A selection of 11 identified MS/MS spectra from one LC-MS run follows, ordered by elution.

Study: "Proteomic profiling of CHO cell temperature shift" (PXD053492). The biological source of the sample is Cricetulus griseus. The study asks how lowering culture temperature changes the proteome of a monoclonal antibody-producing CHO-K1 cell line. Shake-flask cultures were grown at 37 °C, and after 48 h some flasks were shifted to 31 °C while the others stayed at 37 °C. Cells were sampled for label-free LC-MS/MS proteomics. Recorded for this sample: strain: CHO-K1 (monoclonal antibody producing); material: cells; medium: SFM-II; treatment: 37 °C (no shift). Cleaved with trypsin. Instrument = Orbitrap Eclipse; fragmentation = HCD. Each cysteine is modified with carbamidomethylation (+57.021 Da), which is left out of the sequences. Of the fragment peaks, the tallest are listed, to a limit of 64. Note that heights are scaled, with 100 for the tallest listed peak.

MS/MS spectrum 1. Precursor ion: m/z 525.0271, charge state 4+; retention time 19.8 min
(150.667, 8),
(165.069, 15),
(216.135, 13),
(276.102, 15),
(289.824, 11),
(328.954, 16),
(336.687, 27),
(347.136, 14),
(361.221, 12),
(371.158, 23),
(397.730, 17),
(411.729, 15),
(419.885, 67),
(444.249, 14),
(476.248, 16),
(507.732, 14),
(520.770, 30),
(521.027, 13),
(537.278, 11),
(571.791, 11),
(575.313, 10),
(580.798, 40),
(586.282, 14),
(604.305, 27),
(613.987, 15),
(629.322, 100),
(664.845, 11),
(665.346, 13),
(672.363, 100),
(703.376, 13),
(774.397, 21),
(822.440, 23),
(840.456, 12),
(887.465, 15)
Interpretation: EKKPQSAAPSADSKPVDVSR
Certainty: very strong, 99%
Identified fragments: int. SK = 216.135, y6++ = 336.687, y3 = 361.221, int. PSAD = 371.158, b8-H2O++ = 411.729, y12+++ = 419.885, y8++ = 444.249, y4 = 476.248, precursor-NH3++++ = 520.770, y10++ = 537.278, y11-H2O++ = 571.791, y5 = 575.313, y11++ = 580.798, int. PSADSK = 586.282, y18+++ = 613.987, y12++ = 629.322, y13++ = 664.845, y13++ isotope = 665.346, y6 = 672.363, b8-H2O = 822.440, b8 = 840.456

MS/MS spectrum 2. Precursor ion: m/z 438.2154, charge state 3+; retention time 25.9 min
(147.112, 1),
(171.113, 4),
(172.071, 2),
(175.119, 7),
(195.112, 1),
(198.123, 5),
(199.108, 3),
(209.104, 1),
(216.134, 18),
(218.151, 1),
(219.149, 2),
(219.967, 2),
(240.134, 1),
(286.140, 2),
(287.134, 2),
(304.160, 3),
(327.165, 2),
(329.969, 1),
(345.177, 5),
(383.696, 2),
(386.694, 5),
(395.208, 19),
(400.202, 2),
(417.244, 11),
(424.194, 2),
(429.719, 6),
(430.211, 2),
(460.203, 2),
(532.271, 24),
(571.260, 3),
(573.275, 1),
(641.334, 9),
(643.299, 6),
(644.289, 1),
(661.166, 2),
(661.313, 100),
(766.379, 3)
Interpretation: HATNFTPSGQPR
Certainty: strong, 90%
Identified fragments: y1 = 175.119, b2 = 209.104, b5++ = 286.140, b4 = 424.194, b5 = 571.260, y6 = 641.334

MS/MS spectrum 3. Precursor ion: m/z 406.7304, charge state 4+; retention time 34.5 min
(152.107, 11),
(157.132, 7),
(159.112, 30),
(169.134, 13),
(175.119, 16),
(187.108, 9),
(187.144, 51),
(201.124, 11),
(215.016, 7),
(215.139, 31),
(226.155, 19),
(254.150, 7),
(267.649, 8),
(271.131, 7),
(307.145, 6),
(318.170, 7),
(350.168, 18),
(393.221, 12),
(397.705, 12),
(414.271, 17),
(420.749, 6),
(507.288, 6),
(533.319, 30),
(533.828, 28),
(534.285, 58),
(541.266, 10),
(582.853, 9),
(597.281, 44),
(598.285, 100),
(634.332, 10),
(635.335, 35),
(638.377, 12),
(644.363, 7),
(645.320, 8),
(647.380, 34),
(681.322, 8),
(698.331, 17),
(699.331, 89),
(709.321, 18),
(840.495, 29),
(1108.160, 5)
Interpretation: SGSVEVPKPNKSPGIK
Certainty: strong, 90%
Identified fragments: y3++ = 159.112, y4 = 414.271, y8++ = 420.749, y10++ = 533.319, b6-H2O = 541.266, y11++ = 582.853, y12-H2O++ = 638.377, y12++ = 647.380, y8 = 840.495

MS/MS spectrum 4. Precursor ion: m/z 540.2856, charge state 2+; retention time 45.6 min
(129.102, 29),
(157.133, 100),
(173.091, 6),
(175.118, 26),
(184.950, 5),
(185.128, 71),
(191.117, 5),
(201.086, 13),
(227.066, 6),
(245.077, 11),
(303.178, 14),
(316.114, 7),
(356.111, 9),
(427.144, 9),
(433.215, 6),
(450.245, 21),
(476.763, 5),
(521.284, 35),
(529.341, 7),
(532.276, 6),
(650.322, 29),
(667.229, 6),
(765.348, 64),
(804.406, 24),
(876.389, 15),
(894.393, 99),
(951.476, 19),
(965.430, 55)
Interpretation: KFCDIQIR
Certainty: strong, 90%
Identified fragments: y1 = 175.118, y4 = 529.341, y6 = 804.406, y7 = 951.476
Likely interfering peptide: LAEDEAFQR, 2+, precursor 539.76. Ions: b2 = 185.128, y2 = 303.178, y3 = 450.245, y4 = 521.284, y5 = 650.322, y6 = 765.348, y7 = 894.393, y8 = 965.430

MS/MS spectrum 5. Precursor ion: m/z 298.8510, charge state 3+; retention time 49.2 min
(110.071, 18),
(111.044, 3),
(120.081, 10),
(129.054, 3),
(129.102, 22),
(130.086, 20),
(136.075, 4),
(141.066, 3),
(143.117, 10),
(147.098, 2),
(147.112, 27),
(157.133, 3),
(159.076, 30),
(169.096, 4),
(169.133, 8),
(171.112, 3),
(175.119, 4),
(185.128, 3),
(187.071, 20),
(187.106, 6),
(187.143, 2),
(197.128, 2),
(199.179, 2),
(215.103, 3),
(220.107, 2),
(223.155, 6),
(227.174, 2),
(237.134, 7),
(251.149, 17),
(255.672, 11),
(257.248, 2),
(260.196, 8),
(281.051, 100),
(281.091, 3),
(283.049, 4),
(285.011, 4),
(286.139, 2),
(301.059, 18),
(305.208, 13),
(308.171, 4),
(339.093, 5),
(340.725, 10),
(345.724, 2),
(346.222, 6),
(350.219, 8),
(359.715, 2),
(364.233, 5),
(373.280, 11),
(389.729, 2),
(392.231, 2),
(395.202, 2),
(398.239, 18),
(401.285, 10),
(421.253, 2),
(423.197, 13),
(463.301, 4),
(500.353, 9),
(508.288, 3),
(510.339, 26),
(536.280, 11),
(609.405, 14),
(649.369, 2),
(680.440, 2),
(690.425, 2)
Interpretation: VDAVHLLK
Certainty: very strong, 99%
Identified fragments: imm. H = 110.071, y1-H2O = 129.102, y1-NH3 = 130.086, y1 = 147.112, a2 = 187.106, y3++ = 187.143, b2 = 215.103, y4++ = 255.672, y2 = 260.196, b3 = 286.139, y5++ = 305.208, int. AVH = 308.171, y6++ = 340.725, int. VHL = 350.219, int. HLL = 364.233, y3 = 373.280, y7-NH3++ = 389.729, y7++ = 398.239, int. AVHL = 421.253, int. DAVH = 423.197, int. VHLL = 463.301, y4 = 510.339, y5 = 609.405, y6 = 680.440

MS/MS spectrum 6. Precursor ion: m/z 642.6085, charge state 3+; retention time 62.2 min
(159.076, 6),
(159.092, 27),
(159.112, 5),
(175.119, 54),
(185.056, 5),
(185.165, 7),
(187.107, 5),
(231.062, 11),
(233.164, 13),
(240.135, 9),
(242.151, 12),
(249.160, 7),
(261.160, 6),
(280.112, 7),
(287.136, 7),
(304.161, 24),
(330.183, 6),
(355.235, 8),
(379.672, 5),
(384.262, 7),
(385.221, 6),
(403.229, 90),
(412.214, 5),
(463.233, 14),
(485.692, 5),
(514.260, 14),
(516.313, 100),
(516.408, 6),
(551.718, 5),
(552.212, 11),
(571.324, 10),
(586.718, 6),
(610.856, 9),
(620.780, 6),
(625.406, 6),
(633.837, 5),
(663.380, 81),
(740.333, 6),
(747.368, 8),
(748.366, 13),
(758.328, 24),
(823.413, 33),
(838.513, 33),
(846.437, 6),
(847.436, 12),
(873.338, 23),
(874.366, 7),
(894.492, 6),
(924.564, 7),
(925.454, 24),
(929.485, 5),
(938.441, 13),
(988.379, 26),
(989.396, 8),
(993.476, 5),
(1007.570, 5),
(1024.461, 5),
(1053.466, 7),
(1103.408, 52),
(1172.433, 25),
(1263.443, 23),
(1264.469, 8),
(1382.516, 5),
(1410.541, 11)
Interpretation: LRDEEDDDDCFIVER
Certainty: very strong, 99%
Identified fragments: y1 = 175.119, int. DD = 231.062, int. FI-CO = 233.164, int. FI = 261.160, y2-NH3 = 287.136, y2 = 304.161, b6++ = 379.672, b3 = 385.221, y3 = 403.229, y6++ = 412.214, b8-H2O++ = 485.692, b4 = 514.260, y4 = 516.313, b9++ = 552.212, y5 = 663.380, b6-H2O = 740.333, b6 = 758.328, y6 = 823.413, y7 = 938.441, b8 = 988.379, y8 = 1053.466, b9 = 1103.408, b10 = 1263.443

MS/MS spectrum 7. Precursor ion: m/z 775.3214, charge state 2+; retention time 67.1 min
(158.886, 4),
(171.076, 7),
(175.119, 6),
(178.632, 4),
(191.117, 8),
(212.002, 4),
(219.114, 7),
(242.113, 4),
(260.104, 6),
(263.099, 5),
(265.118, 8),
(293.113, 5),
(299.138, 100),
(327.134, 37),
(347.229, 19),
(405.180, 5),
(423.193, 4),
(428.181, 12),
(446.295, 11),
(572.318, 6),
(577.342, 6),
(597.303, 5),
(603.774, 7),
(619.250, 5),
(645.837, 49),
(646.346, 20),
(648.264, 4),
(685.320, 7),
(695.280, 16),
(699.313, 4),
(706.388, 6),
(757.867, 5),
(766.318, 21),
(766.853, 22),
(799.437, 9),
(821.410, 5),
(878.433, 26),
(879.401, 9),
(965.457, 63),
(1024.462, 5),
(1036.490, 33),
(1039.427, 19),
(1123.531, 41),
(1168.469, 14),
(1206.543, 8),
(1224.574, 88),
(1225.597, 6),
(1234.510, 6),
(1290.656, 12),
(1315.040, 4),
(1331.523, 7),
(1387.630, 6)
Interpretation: AFYECLASCEGSR
Certainty: strong, 90%
Identified fragments: y1 = 175.119, a2 = 191.117, b2 = 219.114, y6 = 695.280, y7 = 766.318, y8 = 879.401, y9 = 1039.427, y10 = 1168.469

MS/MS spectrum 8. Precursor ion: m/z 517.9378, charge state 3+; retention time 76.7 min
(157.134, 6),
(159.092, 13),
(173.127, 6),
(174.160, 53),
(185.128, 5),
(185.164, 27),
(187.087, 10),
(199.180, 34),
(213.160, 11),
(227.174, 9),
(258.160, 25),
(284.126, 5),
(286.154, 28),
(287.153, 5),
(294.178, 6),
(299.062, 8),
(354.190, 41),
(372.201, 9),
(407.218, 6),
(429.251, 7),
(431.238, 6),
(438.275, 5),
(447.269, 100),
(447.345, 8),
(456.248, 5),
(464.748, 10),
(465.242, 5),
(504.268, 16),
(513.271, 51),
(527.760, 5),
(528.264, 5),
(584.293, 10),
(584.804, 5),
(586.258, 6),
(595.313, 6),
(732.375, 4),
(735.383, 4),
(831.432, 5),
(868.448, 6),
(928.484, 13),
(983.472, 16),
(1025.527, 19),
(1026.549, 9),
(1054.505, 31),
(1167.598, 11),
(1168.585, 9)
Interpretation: VWVLADDSDIYKK
Certainty: very strong, 99%
Identified fragments: imm. W = 159.092, a2 = 258.160, b2 = 286.154, y3 = 438.275, y9++ = 527.760, y9++ isotope = 528.264, y10++ = 584.293, y7 = 868.448, y8 = 983.472, y9 = 1054.505, y10 = 1167.598

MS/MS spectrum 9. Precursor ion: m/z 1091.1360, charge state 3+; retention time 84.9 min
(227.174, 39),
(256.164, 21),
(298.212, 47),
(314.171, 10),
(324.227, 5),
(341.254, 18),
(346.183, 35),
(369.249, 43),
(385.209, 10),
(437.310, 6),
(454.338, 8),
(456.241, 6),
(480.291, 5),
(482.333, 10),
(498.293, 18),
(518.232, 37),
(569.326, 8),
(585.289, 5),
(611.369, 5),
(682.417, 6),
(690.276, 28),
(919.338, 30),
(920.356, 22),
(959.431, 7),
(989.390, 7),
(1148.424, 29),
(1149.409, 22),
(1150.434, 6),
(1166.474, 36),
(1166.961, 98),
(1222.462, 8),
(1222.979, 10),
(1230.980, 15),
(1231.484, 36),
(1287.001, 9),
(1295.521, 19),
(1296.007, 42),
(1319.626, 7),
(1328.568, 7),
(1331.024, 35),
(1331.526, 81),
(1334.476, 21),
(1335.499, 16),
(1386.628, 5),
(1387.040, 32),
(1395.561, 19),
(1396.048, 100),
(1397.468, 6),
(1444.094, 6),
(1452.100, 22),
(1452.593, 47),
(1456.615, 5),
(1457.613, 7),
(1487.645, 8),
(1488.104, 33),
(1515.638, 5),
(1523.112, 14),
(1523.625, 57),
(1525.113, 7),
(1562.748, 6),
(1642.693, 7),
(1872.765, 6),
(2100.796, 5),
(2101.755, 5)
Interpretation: LLAALEAEEPEEERELDADGGDGGDGDGDGGGR
Certainty: strong, 90%
Identified fragments: b2 = 227.174, int. LAA = 256.164, b3 = 298.212, int. ALE = 314.171, a4 = 341.254, y4 = 346.183, b4 = 369.249, int. AALE = 385.209, a5 = 454.338, b5 = 482.333, y6 = 518.232, b6 = 611.369, b7 = 682.417, y8 = 690.276, y11 = 919.338, y14 = 1148.424, y24++ = 1166.474, y25-NH3++ = 1222.462, y25++ = 1230.980, y25++ isotope = 1231.484, y26-NH3++ = 1287.001, y26++ = 1295.521, y27++ = 1331.024, y27++ isotope = 1331.526, y16 = 1334.476, y28-NH3++ = 1387.040, y28++ = 1395.561, y29++ = 1452.100, y29++ isotope = 1452.593, y31++ = 1523.112, b14-H2O = 1562.748

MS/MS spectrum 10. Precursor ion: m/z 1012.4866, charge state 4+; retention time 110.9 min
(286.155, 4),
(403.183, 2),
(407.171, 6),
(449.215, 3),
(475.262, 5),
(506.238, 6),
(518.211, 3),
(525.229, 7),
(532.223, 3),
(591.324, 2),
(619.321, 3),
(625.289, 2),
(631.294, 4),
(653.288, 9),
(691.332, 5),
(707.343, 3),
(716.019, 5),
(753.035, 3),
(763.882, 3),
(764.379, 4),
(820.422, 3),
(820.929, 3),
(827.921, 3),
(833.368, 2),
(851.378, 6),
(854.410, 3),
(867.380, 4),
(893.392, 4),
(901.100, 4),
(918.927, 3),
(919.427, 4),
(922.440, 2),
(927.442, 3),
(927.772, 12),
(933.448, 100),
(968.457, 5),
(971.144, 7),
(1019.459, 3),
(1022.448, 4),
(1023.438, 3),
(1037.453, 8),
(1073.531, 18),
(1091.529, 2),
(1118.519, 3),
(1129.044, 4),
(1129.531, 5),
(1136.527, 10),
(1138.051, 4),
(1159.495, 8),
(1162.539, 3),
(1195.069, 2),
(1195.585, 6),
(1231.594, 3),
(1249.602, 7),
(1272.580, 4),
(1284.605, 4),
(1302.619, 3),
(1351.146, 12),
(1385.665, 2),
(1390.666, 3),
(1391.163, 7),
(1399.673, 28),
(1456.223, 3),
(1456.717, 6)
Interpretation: LDSSEVGYWVLPPSQDQPLVEANHLLHESDTDKDGR
Certainty: very strong, 99%
Identified fragments: int. WV = 286.155, b4 = 403.183, int. GYW = 407.171, int. YWV = 449.215, y4 = 475.262, int. VGYW = 506.238, int. PPSQD = 525.229, b5 = 532.223, b6 = 631.294, int. PPSQDQ = 653.288, y6 = 691.332, y19+++ = 716.019, b8-H2O = 833.368, b8 = 851.378, y15++ = 854.410, y8 = 893.392, y24+++ = 901.100, y16++ = 918.927, y16++ isotope = 919.427, y25+++ = 933.448, y17++ = 968.457, y26+++ = 971.144, b9-H2O = 1019.459, y9 = 1022.448, b9 = 1037.453, y19++ = 1073.531, b10-H2O = 1118.519, y20-NH3++ = 1129.044, b10 = 1136.527, y10 = 1159.495, y21++ = 1195.069, b11-H2O = 1231.594, b11 = 1249.602, y11 = 1272.580, y23++ = 1302.619, y24++ = 1351.146, y12 = 1385.665, y25-H2O++ = 1390.666, y25-NH3++ = 1391.163, y25++ = 1399.673, y26++ = 1456.223, y26++ isotope = 1456.717

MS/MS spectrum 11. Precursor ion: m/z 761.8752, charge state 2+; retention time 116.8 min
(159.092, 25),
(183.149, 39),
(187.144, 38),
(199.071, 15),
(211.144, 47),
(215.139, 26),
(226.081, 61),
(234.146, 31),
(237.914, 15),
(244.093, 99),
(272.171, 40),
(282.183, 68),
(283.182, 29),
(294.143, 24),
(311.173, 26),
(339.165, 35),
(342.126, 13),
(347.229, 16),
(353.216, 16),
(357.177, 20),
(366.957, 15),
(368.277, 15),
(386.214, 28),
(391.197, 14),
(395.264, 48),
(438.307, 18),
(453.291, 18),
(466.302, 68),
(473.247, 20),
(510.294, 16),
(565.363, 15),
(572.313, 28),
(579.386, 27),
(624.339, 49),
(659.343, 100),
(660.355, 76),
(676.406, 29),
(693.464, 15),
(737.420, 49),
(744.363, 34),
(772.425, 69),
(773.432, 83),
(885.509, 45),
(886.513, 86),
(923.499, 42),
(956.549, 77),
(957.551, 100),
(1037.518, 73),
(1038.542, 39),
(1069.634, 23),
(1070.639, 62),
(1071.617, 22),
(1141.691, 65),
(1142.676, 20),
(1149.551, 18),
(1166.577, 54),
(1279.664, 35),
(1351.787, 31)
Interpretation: ENLENWLNYLSK
Certainty: very strong, 99%
Identified fragments: imm. W = 159.092, b2-H2O = 226.081, y2 = 234.146, b2 = 244.093, b3-H2O = 339.165, y3 = 347.229, b3 = 357.177, int. LNY = 391.197, y4 = 510.294, y5 = 624.339, y6 = 737.420, y7 = 923.499, y9-NH3 = 1149.551, y9 = 1166.577, y10 = 1279.664